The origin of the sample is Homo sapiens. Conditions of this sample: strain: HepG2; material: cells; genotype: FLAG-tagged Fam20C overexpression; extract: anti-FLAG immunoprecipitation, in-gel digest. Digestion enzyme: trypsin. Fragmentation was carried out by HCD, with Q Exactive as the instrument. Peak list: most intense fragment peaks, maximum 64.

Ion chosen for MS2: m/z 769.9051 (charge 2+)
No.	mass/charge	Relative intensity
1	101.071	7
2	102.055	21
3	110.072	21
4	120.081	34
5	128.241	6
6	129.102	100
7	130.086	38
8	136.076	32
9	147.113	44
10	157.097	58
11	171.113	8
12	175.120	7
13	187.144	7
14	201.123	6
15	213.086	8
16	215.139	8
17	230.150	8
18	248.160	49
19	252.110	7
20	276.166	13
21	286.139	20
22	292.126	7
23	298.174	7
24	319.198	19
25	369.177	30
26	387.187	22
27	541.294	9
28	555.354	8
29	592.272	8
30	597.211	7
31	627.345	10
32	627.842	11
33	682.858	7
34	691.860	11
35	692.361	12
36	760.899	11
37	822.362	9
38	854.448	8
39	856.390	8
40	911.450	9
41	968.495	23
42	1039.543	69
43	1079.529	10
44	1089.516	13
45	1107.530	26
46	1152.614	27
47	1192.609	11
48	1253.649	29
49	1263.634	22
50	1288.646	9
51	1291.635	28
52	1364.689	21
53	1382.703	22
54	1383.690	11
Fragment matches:
- a2, 129.102
- y10, 1039.543
- b2, 157.097
- y2, 248.160
- y1, 147.113
- y1-17, 130.086
- b4-18, 369.177
- y12, 1253.649
- b13, 1291.635
- y11, 1152.614
- b11, 1107.530
- y9, 968.495
- b4, 387.187
- y13, 1382.703
- y13-18, 1364.689
- imm E, 102.055
- b3, 286.139
- y3, 319.198
- b11-18, 1089.516
- y13^2 iso1, 692.361
- y12^2 iso1, 627.842
- precursor-18^2, 760.899
- y13^2, 691.860
- a11, 1079.529
- y12^2, 627.345
- b8, 822.362
- y8, 854.448
- internal TI, 215.139
- y2-18, 230.150
- internal TI-28, 187.144
- y13-18^2, 682.858
- internal SL, 201.123
Shortlist:
1. GVETIANDVVSLATK with a sodium ion in place of a proton (+21.982 Da); the site is not settled: probable
Protein: Dihydrolipoyllysine-residue acetyltransferase component of pyruvate dehydrogenase complex, mitochondrial (DLAT, P10515)
Position in protein: 533-547